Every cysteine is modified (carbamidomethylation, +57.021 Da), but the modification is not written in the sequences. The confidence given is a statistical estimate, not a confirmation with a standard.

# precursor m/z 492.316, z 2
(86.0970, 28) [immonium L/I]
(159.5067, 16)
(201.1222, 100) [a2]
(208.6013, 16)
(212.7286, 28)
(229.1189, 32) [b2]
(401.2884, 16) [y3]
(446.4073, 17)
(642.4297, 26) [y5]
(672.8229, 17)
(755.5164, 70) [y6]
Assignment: DILQLLLR (very likely)
PTMs: none; Explained intensity: 74%; Observed mass: 982.617 Da; Residues the ladder does not order: D1-I2, Q4-L5, L6-R8

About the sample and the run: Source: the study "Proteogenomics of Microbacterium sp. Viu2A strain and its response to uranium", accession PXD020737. Sample origin: Microbacterium sp. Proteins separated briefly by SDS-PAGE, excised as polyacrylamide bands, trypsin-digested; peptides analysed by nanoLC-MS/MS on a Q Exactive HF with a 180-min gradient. Experimental condition: strain: Viu2A. Proteins were proteolysed with trypsin. Mass spectrometer used: Q Exactive HF.